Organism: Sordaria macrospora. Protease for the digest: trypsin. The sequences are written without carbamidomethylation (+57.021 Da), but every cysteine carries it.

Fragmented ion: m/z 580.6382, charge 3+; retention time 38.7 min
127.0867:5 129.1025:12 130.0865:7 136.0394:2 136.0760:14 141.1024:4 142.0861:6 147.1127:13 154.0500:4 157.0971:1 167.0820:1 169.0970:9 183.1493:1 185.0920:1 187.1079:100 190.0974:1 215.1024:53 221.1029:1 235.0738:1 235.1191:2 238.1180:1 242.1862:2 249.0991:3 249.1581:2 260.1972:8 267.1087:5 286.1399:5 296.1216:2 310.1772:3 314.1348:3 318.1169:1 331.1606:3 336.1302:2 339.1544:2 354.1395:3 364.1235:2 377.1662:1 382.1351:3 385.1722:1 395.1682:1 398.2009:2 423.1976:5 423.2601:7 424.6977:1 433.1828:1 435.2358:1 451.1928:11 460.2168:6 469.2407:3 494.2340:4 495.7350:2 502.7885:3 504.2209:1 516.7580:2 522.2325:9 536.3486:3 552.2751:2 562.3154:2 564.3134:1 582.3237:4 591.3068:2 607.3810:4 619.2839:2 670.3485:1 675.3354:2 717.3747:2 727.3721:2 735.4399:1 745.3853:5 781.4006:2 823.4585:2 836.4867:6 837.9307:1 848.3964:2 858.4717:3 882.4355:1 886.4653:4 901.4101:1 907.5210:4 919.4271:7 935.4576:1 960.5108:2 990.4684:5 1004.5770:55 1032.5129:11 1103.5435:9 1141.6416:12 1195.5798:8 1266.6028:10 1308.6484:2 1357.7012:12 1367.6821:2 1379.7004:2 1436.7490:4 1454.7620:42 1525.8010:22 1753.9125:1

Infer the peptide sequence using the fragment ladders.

From precursor m/z 580.6382 and charge 3+, the neutral mass comes to 1738.893 Da.

Start at 19.018 (water plus a proton) and follow the y series from the C-terminus:
y1 147.1127: +128.0949 = K
y2 260.1972: +113.0845 = L/I
y3 423.2601: +163.0629 = Y
y4 536.3486: +113.0885 = L/I
y5 607.3810: +71.0324 = A
y6 735.4399: +128.0589 = Q
y7 836.4867: +101.0468 = T
y8 907.5210: +71.0343 = A
y9 1004.5770: +97.0560 = P
y10 1141.6416: +137.0646 = H
y12 1357.7012: +216.0596 = a gap, perhaps D + T, or E + S
y13 1454.7620: +97.0608 = P
y14 1525.8010: +71.0390 = A
Remaining mass between the last y ion and MH+: 214.10 = a gap, perhaps D + V

The b series is read from the N-terminus and starts from a proton (1.007):
b2 215.1024: +214.0951 = a gap, perhaps D + V
b3 286.1399: +71.0375 = A

Result: [214.0951 Da]AP[216.0596 Da]HPATQALYLK, incomplete where a mass is shown. L = Leu or Ile.

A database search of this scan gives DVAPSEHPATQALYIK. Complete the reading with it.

- DV: calculated 214.095, observed 214.0951
- SE: calculated 216.075, observed 216.0596
Peptide mass: 1738.889 Da (calculated).

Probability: 99%
Ion assignments: {"a2": 187.11, "y9": 1004.58, "b2": 215.10, "y13": 1454.76, "y14": 1525.80, "immonium Y": 136.08, "y1": 147.11, "y10": 1141.64, "y1-H2O": 129.10, "y12": 1357.70, "int(PSEH)": 451.19, "int(AP)": 169.10, "y2": 260.20, "y1-NH3": 130.09, "y3": 423.26, "y7": 836.49, "b3": 286.14, "int(EH)": 267.11, "b10-H2O^2": 494.23, "int(PATQAL)": 582.32, "y5": 607.38, "int(AP-CO)": 141.10, "y8": 907.52, "y13-H2O": 1436.75, "y9^2": 502.79, "int(SEH)": 354.14, "y4": 536.35, "int(EH-H2O)": 249.10, "int(PATQA)": 469.24, "int(PSE)": 314.13, "y10-H2O^2": 562.32, "int(SEH-H2O)": 336.13, "int(PSE-H2O)": 296.12, "int(PSEHPA)": 619.28, "y2-H2O": 242.19, "int(PATQ)": 398.20, "int(HP)": 235.12, "int(APSE)": 385.17, "int(PS)": 185.09, "int(PS-H2O)": 167.08, "y6": 735.44, "y12-H2O^2": 670.35, "int(PS-CO)": 157.10}